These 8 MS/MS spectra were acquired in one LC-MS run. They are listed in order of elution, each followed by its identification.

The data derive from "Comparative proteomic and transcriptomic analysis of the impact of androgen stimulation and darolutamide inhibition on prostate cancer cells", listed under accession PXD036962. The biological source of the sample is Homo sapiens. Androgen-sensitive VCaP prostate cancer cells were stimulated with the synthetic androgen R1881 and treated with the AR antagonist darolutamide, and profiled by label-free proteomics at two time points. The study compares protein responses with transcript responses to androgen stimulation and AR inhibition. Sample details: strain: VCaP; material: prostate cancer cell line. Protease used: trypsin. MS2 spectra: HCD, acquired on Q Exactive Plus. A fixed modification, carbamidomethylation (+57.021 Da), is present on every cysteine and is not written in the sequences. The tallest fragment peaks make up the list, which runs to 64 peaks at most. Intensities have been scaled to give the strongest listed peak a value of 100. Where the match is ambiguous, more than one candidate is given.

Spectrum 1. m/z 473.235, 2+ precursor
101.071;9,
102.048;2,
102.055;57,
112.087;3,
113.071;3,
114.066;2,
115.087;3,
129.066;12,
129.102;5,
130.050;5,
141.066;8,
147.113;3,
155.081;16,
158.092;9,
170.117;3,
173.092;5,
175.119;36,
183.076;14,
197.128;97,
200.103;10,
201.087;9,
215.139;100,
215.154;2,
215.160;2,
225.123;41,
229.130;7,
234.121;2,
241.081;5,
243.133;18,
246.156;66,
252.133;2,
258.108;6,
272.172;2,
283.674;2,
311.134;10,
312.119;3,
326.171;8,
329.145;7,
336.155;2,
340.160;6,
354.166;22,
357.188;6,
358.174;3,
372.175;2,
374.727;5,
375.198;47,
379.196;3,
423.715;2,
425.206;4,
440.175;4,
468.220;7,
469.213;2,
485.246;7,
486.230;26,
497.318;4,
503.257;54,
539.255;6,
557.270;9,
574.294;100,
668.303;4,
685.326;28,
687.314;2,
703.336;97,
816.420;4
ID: ELEAQEAR (near certain, 99%)
Peaks accounted for:
101.071;9 "Q immonium",
102.048;2 "n/a",
102.055;57 "a1",
112.087;3 "R-NH3 immonium",
113.071;3 "n/a",
114.066;2 "n/a",
115.087;3 "n/a",
129.066;12 "n/a",
129.102;5 "n/a",
130.050;5 "n/a",
141.066;8 "n/a",
147.113;3 "n/a",
155.081;16 "n/a",
158.092;9 "y1-NH3",
170.117;3 "n/a",
173.092;5 "int(EA-CO)",
175.119;36 "y1",
183.076;14 "int(EA-H2O)",
197.128;97 "n/a",
200.103;10 "int(AQ)",
201.087;9 "int(EA)",
215.139;100 "a2",
215.154;2 "n/a",
215.160;2 "n/a",
225.123;41 "b2-H2O",
229.130;7 "y2-NH3",
234.121;2 "n/a",
241.081;5 "n/a",
243.133;18 "b2",
246.156;66 "y2",
252.133;2 "y4++",
258.108;6 "int(QE)",
272.172;2 "n/a",
283.674;2 "n/a",
311.134;10 "int(EAQ-H2O)",
312.119;3 "n/a",
326.171;8 "n/a",
329.145;7 "int(EAQ)",
336.155;2 "n/a",
340.160;6 "n/a",
354.166;22 "b3-H2O",
357.188;6 "y3-H2O",
358.174;3 "y3-NH3",
372.175;2 "b3",
374.727;5 "n/a",
375.198;47 "y3",
379.196;3 "n/a",
423.715;2 "n/a",
425.206;4 "b4-H2O",
440.175;4 "n/a",
468.220;7 "n/a",
469.213;2 "n/a",
485.246;7 "y4-H2O",
486.230;26 "y4-NH3",
497.318;4 "n/a",
503.257;54 "y4",
539.255;6 "n/a",
557.270;9 "y5-NH3",
574.294;100 "y5",
668.303;4 "n/a",
685.326;28 "y6-H2O",
687.314;2 "n/a",
703.336;97 "y6",
816.420;4 "y7"

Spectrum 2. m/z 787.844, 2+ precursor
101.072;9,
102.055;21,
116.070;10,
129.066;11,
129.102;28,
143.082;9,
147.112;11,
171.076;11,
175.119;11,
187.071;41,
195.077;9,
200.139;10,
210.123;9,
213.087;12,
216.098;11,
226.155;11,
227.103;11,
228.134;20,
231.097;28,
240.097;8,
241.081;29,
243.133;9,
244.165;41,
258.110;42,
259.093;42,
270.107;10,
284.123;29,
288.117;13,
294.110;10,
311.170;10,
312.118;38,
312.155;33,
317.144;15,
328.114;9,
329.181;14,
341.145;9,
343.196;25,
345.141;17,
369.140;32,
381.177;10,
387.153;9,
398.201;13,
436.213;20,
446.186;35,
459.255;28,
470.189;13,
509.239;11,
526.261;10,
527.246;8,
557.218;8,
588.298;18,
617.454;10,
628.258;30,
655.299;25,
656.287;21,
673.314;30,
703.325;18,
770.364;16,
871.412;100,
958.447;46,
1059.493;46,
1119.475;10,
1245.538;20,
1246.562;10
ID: EEAGETSPADESGAPK (near certain, 99%)
Peaks accounted for:
101.072;9 "int(AG-CO)",
102.055;21 "a1",
116.070;10 "n/a",
129.066;11 "int(AG)",
129.102;28 "y1-H2O",
143.082;9 "n/a",
147.112;11 "y1",
171.076;11 "n/a",
175.119;11 "n/a",
187.071;41 "int(GE)",
195.077;9 "n/a",
200.139;10 "n/a",
210.123;9 "n/a",
213.087;12 "n/a",
216.098;11 "int(SGA)",
226.155;11 "y2-H2O",
227.103;11 "n/a",
228.134;20 "n/a",
231.097;28 "a2",
240.097;8 "int(EAG-H2O)",
241.081;29 "b2-H2O",
243.133;9 "n/a",
244.165;41 "y2",
258.110;42 "int(EAG)",
259.093;42 "b2",
270.107;10 "int(GET-H2O)",
284.123;29 "int(PAD)",
288.117;13 "int(GET)",
294.110;10 "n/a",
311.170;10 "n/a",
312.118;38 "b3-H2O",
312.155;33 "n/a",
317.144;15 "n/a",
328.114;9 "n/a",
329.181;14 "n/a",
341.145;9 "n/a",
343.196;25 "n/a",
345.141;17 "int(ESGA)",
369.140;32 "b4-H2O",
381.177;10 "n/a",
387.153;9 "b4",
398.201;13 "n/a",
436.213;20 "y9++",
446.186;35 "n/a",
459.255;28 "y5",
470.189;13 "n/a",
509.239;11 "n/a",
526.261;10 "n/a",
527.246;8 "n/a",
557.218;8 "int(PADESG)",
588.298;18 "y6",
617.454;10 "n/a",
628.258;30 "n/a",
655.299;25 "n/a",
656.287;21 "n/a",
673.314;30 "n/a",
703.325;18 "y7",
770.364;16 "n/a",
871.412;100 "y9",
958.447;46 "y10",
1059.493;46 "y11",
1119.475;10 "n/a",
1245.538;20 "n/a",
1246.562;10 "n/a"

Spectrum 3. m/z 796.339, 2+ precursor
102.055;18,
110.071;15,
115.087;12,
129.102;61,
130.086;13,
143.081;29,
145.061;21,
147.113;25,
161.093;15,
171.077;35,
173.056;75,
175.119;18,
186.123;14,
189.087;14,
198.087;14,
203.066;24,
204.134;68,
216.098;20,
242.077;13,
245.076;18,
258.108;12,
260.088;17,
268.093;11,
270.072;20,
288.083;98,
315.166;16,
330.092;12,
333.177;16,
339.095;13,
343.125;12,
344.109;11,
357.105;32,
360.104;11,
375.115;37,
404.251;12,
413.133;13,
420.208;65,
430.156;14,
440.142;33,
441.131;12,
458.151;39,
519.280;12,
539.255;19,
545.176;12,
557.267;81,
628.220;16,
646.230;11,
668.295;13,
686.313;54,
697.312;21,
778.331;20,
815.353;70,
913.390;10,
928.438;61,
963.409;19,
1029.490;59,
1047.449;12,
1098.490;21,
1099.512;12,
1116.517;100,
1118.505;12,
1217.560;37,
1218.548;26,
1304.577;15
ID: DGDSTSTLEEHSEGK (near certain, 99%)
Peaks accounted for:
102.055;18 "E immonium",
110.071;15 "H immonium",
115.087;12 "n/a",
129.102;61 "y1-H2O",
130.086;13 "y1-NH3",
143.081;29 "n/a",
145.061;21 "a2",
147.113;25 "y1",
161.093;15 "int(ST-CO)",
171.077;35 "int(ST-H2O)",
173.056;75 "b2",
175.119;18 "n/a",
186.123;14 "y2-H2O",
189.087;14 "int(ST)",
198.087;14 "n/a",
203.066;24 "int(DS)",
204.134;68 "y2",
216.098;20 "n/a",
242.077;13 "n/a",
245.076;18 "n/a",
258.108;12 "n/a",
260.088;17 "a3",
268.093;11 "n/a",
270.072;20 "b3-H2O",
288.083;98 "b3",
315.166;16 "y3-H2O",
330.092;12 "n/a",
333.177;16 "y3",
339.095;13 "n/a",
343.125;12 "n/a",
344.109;11 "n/a",
357.105;32 "b4-H2O",
360.104;11 "n/a",
375.115;37 "b4",
404.251;12 "n/a",
413.133;13 "n/a",
420.208;65 "y4",
430.156;14 "n/a",
440.142;33 "n/a",
441.131;12 "n/a",
458.151;39 "b5-H2O",
519.280;12 "n/a",
539.255;19 "y5-H2O",
545.176;12 "n/a",
557.267;81 "y5",
628.220;16 "n/a",
646.230;11 "b7-H2O",
668.295;13 "y6-H2O",
686.313;54 "y6",
697.312;21 "n/a",
778.331;20 "n/a",
815.353;70 "y7",
913.390;10 "n/a",
928.438;61 "y8",
963.409;19 "n/a",
1029.490;59 "y9",
1047.449;12 "n/a",
1098.490;21 "n/a",
1099.512;12 "n/a",
1116.517;100 "y10",
1118.505;12 "n/a",
1217.560;37 "y11",
1218.548;26 "n/a",
1304.577;15 "n/a"

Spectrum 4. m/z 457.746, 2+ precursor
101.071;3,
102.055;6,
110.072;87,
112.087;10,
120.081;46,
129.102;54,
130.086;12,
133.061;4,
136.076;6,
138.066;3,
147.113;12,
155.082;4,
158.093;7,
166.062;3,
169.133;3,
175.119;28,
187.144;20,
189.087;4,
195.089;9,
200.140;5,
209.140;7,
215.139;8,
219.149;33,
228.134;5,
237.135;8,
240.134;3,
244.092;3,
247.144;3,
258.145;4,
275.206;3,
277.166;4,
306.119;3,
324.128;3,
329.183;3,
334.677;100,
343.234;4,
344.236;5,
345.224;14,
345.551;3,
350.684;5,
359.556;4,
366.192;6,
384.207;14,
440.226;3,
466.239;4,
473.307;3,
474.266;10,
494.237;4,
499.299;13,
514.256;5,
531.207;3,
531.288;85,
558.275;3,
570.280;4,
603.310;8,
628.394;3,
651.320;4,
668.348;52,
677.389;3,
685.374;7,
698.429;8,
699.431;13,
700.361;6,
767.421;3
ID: FVHGEGLR (near certain, 99%)
Peaks accounted for:
101.071;3 "n/a",
102.055;6 "E immonium",
110.072;87 "H immonium",
112.087;10 "R-NH3 immonium",
120.081;46 "F immonium",
129.102;54 "n/a",
130.086;12 "n/a",
133.061;4 "n/a",
136.076;6 "n/a",
138.066;3 "n/a",
147.113;12 "n/a",
155.082;4 "n/a",
158.093;7 "y1-NH3",
166.062;3 "n/a",
169.133;3 "n/a",
175.119;28 "y1",
187.144;20 "n/a",
189.087;4 "n/a",
195.089;9 "int(HG)",
200.140;5 "n/a",
209.140;7 "int(VH-CO)",
215.139;8 "n/a",
219.149;33 "a2",
228.134;5 "n/a",
237.135;8 "int(VH)",
240.134;3 "n/a",
244.092;3 "int(GEG)",
247.144;3 "b2",
258.145;4 "n/a",
275.206;3 "n/a",
277.166;4 "n/a",
306.119;3 "int(HGE-H2O)",
324.128;3 "int(HGE)",
329.183;3 "n/a",
334.677;100 "y6++",
343.234;4 "n/a",
344.236;5 "n/a",
345.224;14 "y3",
345.551;3 "n/a",
350.684;5 "n/a",
359.556;4 "n/a",
366.192;6 "b3-H2O",
384.207;14 "b3",
440.226;3 "n/a",
466.239;4 "n/a",
473.307;3 "n/a",
474.266;10 "y4",
494.237;4 "n/a",
499.299;13 "n/a",
514.256;5 "n/a",
531.207;3 "n/a",
531.288;85 "y5",
558.275;3 "n/a",
570.280;4 "n/a",
603.310;8 "n/a",
628.394;3 "n/a",
651.320;4 "y6-NH3",
668.348;52 "y6",
677.389;3 "n/a",
685.374;7 "n/a",
698.429;8 "n/a",
699.431;13 "n/a",
700.361;6 "n/a",
767.421;3 "y7"

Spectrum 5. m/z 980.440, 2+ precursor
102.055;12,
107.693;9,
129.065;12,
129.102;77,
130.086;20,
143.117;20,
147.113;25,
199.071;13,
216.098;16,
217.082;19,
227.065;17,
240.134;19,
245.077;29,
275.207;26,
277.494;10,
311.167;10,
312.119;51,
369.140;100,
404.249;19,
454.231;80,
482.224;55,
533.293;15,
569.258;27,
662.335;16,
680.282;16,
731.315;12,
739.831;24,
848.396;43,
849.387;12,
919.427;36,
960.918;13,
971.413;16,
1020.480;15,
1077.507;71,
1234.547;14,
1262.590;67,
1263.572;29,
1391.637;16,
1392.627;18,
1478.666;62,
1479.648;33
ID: [Gln->pyro-Glu]-QEAGISEGQGTAGEEEEKK (near certain, 99%)
Peaks accounted for:
102.055;12 "E immonium",
107.693;9 "n/a",
129.065;12 "int(AG)",
129.102;77 "y1-H2O",
130.086;20 "y1-NH3",
143.117;20 "n/a",
147.113;25 "y1",
199.071;13 "int(SE-H2O)",
216.098;16 "n/a",
217.082;19 "int(SE)",
227.065;17 "n/a",
240.134;19 "n/a",
245.077;29 "n/a",
275.207;26 "y2",
277.494;10 "n/a",
311.167;10 "n/a",
312.119;51 "b3",
369.140;100 "b4",
404.249;19 "y3",
454.231;80 "a5",
482.224;55 "b5",
533.293;15 "y4",
569.258;27 "b6",
662.335;16 "y5",
680.282;16 "b7-H2O",
731.315;12 "y14-NH3++",
739.831;24 "y14++",
848.396;43 "y7",
849.387;12 "n/a",
919.427;36 "y8",
960.918;13 "n/a",
971.413;16 "n/a",
1020.480;15 "y9",
1077.507;71 "y10",
1234.547;14 "n/a",
1262.590;67 "y12",
1263.572;29 "n/a",
1391.637;16 "y13",
1392.627;18 "n/a",
1478.666;62 "y14",
1479.648;33 "n/a"

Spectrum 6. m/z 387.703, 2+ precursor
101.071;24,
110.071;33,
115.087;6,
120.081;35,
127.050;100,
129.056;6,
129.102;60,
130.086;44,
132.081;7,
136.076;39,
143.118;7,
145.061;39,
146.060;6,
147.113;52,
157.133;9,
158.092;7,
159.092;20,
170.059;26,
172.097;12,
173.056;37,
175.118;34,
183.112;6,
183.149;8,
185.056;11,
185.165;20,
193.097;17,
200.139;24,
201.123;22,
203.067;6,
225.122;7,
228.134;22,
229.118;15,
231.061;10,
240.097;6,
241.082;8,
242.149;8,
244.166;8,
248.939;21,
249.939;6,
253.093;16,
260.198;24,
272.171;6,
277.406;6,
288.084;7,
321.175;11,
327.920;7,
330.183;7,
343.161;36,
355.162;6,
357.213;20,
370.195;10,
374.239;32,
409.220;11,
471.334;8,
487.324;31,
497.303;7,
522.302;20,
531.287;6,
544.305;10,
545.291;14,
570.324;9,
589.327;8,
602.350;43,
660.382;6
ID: GDDINIK (near certain, 99%)
Peaks accounted for:
101.071;24 "n/a",
110.071;33 "n/a",
115.087;6 "n/a",
120.081;35 "n/a",
127.050;100 "n/a",
129.056;6 "n/a",
129.102;60 "y1-H2O",
130.086;44 "y1-NH3",
132.081;7 "n/a",
136.076;39 "n/a",
143.118;7 "n/a",
145.061;39 "a2",
146.060;6 "n/a",
147.113;52 "y1",
157.133;9 "n/a",
158.092;7 "n/a",
159.092;20 "n/a",
170.059;26 "n/a",
172.097;12 "n/a",
173.056;37 "b2",
175.118;34 "n/a",
183.112;6 "n/a",
183.149;8 "n/a",
185.056;11 "n/a",
185.165;20 "n/a",
193.097;17 "n/a",
200.139;24 "n/a",
201.123;22 "n/a",
203.067;6 "n/a",
225.122;7 "n/a",
228.134;22 "n/a",
229.118;15 "n/a",
231.061;10 "n/a",
240.097;6 "n/a",
241.082;8 "n/a",
242.149;8 "n/a",
244.166;8 "y4++",
248.939;21 "n/a",
249.939;6 "n/a",
253.093;16 "n/a",
260.198;24 "y2",
272.171;6 "n/a",
277.406;6 "n/a",
288.084;7 "b3",
321.175;11 "n/a",
327.920;7 "n/a",
330.183;7 "n/a",
343.161;36 "int(DIN)",
355.162;6 "n/a",
357.213;20 "y3-NH3",
370.195;10 "n/a",
374.239;32 "y3",
409.220;11 "n/a",
471.334;8 "n/a",
487.324;31 "y4",
497.303;7 "n/a",
522.302;20 "n/a",
531.287;6 "n/a",
544.305;10 "n/a",
545.291;14 "n/a",
570.324;9 "n/a",
589.327;8 "n/a",
602.350;43 "y5",
660.382;6 "n/a"

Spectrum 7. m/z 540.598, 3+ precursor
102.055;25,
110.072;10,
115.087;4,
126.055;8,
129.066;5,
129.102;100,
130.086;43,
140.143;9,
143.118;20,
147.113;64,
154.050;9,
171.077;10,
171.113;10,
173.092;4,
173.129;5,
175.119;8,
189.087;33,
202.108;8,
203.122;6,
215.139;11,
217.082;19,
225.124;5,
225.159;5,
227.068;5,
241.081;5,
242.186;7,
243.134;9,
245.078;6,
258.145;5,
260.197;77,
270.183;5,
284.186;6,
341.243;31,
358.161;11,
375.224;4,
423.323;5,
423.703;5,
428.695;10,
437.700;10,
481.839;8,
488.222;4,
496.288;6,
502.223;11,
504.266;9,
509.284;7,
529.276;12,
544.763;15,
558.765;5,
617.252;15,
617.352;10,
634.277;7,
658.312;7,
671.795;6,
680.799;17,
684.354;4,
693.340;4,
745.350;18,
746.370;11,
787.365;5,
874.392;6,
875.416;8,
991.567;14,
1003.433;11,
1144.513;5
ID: SEERDKEELEDLK (near certain, 99%)
Peaks accounted for:
102.055;25 "E immonium",
110.072;10 "n/a",
115.087;4 "n/a",
126.055;8 "n/a",
129.066;5 "n/a",
129.102;100 "y1-H2O",
130.086;43 "y1-NH3",
140.143;9 "n/a",
143.118;20 "n/a",
147.113;64 "y1",
154.050;9 "n/a",
171.077;10 "n/a",
171.113;10 "n/a",
173.092;4 "n/a",
173.129;5 "n/a",
175.119;8 "n/a",
189.087;33 "a2",
202.108;8 "n/a",
203.122;6 "n/a",
215.139;11 "int(EL-CO)",
217.082;19 "b2",
225.124;5 "int(EL-H2O)",
225.159;5 "n/a",
227.068;5 "int(ED-H2O)",
241.081;5 "n/a",
242.186;7 "y2-H2O",
243.134;9 "int(EL)",
245.078;6 "int(ED)",
258.145;5 "int(KE)",
260.197;77 "y2",
270.183;5 "n/a",
284.186;6 "n/a",
341.243;31 "n/a",
358.161;11 "int(LED)",
375.224;4 "y3",
423.323;5 "n/a",
423.703;5 "n/a",
428.695;10 "b7-H2O++",
437.700;10 "b7++",
481.839;8 "n/a",
488.222;4 "n/a",
496.288;6 "n/a",
502.223;11 "b4",
504.266;9 "y4",
509.284;7 "n/a",
529.276;12 "int(ERDK)",
544.763;15 "n/a",
558.765;5 "b9++",
617.252;15 "b5",
617.352;10 "y5",
634.277;7 "n/a",
658.312;7 "n/a",
671.795;6 "b11-H2O++",
680.799;17 "b11++",
684.354;4 "n/a",
693.340;4 "n/a",
745.350;18 "b6",
746.370;11 "n/a",
787.365;5 "n/a",
874.392;6 "b7",
875.416;8 "n/a",
991.567;14 "n/a",
1003.433;11 "b8",
1144.513;5 "n/a"

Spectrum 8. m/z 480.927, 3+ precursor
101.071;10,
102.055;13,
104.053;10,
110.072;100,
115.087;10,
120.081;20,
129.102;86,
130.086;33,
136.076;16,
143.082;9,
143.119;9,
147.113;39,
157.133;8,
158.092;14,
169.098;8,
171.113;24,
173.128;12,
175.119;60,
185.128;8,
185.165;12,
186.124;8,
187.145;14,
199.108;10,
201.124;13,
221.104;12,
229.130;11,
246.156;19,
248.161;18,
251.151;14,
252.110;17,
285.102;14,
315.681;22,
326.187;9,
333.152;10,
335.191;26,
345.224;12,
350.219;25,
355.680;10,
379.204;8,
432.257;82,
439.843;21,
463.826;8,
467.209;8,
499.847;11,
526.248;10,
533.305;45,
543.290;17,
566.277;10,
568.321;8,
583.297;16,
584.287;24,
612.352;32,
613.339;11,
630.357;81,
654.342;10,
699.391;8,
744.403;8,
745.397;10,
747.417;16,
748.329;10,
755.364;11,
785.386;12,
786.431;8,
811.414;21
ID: VLHM[Oxidation]SLNPTSVAR (near certain, 99%)
Peaks accounted for:
101.071;10 "n/a",
102.055;13 "n/a",
104.053;10 "M immonium",
110.072;100 "H immonium",
115.087;10 "n/a",
120.081;20 "n/a",
129.102;86 "n/a",
130.086;33 "n/a",
136.076;16 "n/a",
143.082;9 "n/a",
143.119;9 "int(VA-CO)",
147.113;39 "n/a",
157.133;8 "n/a",
158.092;14 "y1-NH3",
169.098;8 "n/a",
171.113;24 "int(VA)",
173.128;12 "int(SL-CO)",
175.119;60 "y1",
185.128;8 "n/a",
185.165;12 "a2",
186.124;8 "n/a",
187.145;14 "n/a",
199.108;10 "int(PT)",
201.124;13 "int(SL)",
221.104;12 "n/a",
229.130;11 "y2-NH3",
246.156;19 "y2",
248.161;18 "n/a",
251.151;14 "int(LH)",
252.110;17 "n/a",
285.102;14 "int(HM[Oxidation])",
315.681;22 "y6++",
326.187;9 "n/a",
333.152;10 "n/a",
335.191;26 "n/a",
345.224;12 "y3",
350.219;25 "b3",
355.680;10 "n/a",
379.204;8 "n/a",
432.257;82 "y4",
439.843;21 "n/a",
463.826;8 "n/a",
467.209;8 "n/a",
499.847;11 "n/a",
526.248;10 "n/a",
533.305;45 "y5",
543.290;17 "n/a",
566.277;10 "b5-H2O",
568.321;8 "n/a",
583.297;16 "n/a",
584.287;24 "b5",
612.352;32 "y6-H2O",
613.339;11 "n/a",
630.357;81 "y6",
654.342;10 "n/a",
699.391;8 "n/a",
744.403;8 "y7",
745.397;10 "n/a",
747.417;16 "b7-CH4SO",
748.329;10 "n/a",
755.364;11 "n/a",
785.386;12 "n/a",
786.431;8 "n/a",
811.414;21 "b7"